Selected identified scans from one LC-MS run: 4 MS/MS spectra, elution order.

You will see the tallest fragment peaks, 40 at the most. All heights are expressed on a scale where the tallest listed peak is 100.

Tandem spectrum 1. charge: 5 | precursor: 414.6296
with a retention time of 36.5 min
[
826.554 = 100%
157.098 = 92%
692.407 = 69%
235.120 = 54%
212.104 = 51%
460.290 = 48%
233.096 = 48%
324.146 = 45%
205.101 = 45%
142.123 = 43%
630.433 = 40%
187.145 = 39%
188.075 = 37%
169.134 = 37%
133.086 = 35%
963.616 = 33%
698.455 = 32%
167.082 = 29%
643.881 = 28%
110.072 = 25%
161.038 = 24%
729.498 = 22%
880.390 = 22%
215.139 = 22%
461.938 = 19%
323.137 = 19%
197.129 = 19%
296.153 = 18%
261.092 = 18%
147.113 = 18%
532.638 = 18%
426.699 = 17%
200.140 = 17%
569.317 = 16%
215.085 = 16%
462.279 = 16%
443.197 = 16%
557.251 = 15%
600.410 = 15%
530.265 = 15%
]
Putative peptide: ITMEPNPHWHPVLRTLK - secure
Elemental formula: C95H149N27O23S; Observed mass: 2068.112 Da
Assignments: {"y1": 147.113, "y5": 630.433, "y6": 729.498, "y7": 826.554, "y8": 963.616, "y10(2+)": 643.881, "y11(2+)": 692.407, "y11(3+)": 461.938, "b2": 215.139, "b2-H2O": 197.129, "a2": 187.145, "immonium H": 110.072}

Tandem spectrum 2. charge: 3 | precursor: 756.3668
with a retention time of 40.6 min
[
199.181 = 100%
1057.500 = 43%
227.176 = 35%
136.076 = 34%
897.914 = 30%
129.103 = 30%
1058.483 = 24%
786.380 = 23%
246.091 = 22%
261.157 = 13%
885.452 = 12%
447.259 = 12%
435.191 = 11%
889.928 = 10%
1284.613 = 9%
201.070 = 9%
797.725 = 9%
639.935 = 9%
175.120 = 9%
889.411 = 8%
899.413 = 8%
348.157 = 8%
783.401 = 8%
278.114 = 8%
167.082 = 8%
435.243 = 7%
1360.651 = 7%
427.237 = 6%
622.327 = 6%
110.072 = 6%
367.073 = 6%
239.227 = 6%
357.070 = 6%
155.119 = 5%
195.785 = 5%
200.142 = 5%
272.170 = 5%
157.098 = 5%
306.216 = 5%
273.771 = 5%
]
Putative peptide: LIMNPSYYNLGDVSHDSVNK isolated at M+1 - probable
Elemental formula: C99H152N26O33S; Observed mass: 2266.079 Da (M+1 peak)
Assignments: {"y2": 261.157, "y4": 447.259, "y7": 786.380, "y8": 885.452, "y10": 1057.500, "y12": 1284.613, "y16(2+)": 897.914, "b2": 227.176, "y1-H2O": 129.103, "y16-NH3(2+)": 889.411, "a2": 199.181, "internal MN": 246.091, "internal YN": 278.114, "internal PSY": 348.157, "immonium H": 110.072, "immonium Y": 136.076}

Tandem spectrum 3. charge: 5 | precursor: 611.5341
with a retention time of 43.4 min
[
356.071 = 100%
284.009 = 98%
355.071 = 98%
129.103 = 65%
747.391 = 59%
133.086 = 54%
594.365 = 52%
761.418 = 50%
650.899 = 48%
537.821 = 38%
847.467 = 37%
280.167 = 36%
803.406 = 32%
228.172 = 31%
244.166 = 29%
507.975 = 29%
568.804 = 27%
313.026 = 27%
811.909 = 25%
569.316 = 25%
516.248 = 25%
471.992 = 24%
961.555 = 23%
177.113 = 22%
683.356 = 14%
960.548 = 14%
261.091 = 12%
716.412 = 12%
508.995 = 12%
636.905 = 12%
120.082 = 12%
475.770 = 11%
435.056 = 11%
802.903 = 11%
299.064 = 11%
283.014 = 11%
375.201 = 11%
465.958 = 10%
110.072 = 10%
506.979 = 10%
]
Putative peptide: VKIPLDHGTLLIMEGATQADWQHRVPK - probable
Elemental formula: C137H221N39O38S; Observed mass: 3052.634 Da
Assignments: {"y2": 244.166, "y7(2+)": 475.770, "y9(2+)": 568.804, "y11(2+)": 683.356, "y13(2+)": 747.391, "y14(2+)": 811.909, "b2": 228.172, "b9": 961.555, "b10(2+)": 537.821, "b11(2+)": 594.365, "b12(2+)": 650.899, "y1-H2O": 129.103, "y14-H2O(2+)": 802.903, "y14-NH3(2+)": 803.406, "immonium H": 110.072}

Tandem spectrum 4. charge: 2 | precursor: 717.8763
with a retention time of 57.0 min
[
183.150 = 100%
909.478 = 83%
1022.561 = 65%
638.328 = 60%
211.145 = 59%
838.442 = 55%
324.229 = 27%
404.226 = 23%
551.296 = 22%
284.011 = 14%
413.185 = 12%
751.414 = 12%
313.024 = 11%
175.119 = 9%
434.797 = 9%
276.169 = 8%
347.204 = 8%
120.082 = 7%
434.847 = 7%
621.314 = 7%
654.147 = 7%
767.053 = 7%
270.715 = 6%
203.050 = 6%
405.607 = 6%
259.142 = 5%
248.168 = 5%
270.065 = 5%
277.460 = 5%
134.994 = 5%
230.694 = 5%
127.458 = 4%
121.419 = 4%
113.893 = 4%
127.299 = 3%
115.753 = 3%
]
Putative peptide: [Acetyl]-C[Carbamidomethyl]PIIASLSFGATR - secure
Elemental formula: C63H103N17O19S; Observed mass: 1433.738 Da
Assignments: {"y1": 175.119, "y2": 276.169, "y3": 347.204, "y4": 404.226, "y5": 551.296, "y6": 638.328, "y7": 751.414, "y8": 838.442, "y9": 909.478, "y10": 1022.561, "b1": 203.050, "b3": 413.185, "y2-NH3": 259.142, "internal PI-CO": 183.150, "internal PI": 211.145, "internal PII": 324.229, "immonium F": 120.082}

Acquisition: Derived from Homo sapiens. Proteins were cut into peptides with trypsin. The peptide ions were fragmented by HCD.